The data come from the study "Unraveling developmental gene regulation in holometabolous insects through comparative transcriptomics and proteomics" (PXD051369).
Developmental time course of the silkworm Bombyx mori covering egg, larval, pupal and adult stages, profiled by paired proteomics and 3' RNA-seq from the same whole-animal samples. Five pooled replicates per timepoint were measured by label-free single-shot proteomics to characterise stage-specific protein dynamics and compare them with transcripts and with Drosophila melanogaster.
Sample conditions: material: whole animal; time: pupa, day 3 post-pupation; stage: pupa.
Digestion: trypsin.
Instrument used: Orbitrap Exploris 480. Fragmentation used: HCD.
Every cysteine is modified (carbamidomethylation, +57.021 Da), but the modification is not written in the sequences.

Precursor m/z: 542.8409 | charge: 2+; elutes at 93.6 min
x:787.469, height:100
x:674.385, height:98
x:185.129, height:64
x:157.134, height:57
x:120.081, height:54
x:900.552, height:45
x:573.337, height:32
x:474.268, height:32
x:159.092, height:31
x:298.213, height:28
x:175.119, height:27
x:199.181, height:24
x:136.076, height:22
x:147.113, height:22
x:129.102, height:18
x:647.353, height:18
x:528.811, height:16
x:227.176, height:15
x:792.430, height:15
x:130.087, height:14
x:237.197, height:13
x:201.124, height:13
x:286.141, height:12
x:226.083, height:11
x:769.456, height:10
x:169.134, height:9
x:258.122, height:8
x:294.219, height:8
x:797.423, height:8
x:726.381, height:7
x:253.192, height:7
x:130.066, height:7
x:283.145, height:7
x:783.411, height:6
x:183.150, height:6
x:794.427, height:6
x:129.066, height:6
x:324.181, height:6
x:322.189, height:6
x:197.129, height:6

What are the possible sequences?
ALILTVGLER [secure]

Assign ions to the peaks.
{"175.119": "y_1", "474.268": "y_4", "573.337": "y_5", "674.385": "y_6", "787.469": "y_7", "900.552": "y_8", "185.129": "b_2", "298.213": "b_3", "769.456": "y_7-18", "157.134": "a_2", "199.181": "int LI-28", "201.124": "int TV", "227.176": "int LI"}

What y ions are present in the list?
y1, y4, y5, y6, y7 and y8.

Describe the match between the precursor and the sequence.
Theoretical m/z 542.8399; mass error +1.9 ppm.